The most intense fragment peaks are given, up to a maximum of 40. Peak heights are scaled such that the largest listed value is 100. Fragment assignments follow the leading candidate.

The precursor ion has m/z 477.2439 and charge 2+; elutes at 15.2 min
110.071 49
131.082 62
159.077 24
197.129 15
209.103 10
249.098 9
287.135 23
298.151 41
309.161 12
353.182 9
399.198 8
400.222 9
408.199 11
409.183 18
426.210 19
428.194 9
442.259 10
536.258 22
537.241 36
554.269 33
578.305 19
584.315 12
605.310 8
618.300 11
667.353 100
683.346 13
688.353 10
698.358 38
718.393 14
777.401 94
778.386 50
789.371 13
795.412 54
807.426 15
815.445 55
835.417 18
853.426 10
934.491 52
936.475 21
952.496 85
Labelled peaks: [(110.071, "Imm-H"), (131.082, "a2+"), (159.077, "b2+"), (209.103, "HA internal"), (287.135, "b3+"), (298.151, "y3+"), (400.222, "b4+"), (408.199, "y4-H2O+"), (409.183, "y4-NH3+"), (426.210, "y4+"), (537.241, "y5-NH3+"), (554.269, "y5+"), (667.353, "y6+"), (778.386, "y7-NH3+"), (795.412, "y7+")]
Candidate sequences:
* SAQLQQHAA | 99%
Mods: none
Error: +0.6 ppm
Intensity explained: 48%
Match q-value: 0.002
Taxon: Homo sapiens
Order taken from the database: S1-A2, H7-A9

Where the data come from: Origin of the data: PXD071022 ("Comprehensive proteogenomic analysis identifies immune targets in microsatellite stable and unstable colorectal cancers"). The sample originates from Homo sapiens. Data were acquired on peptides that had not been treated with a protease. Mass spectrometer used: Orbitrap Ascend.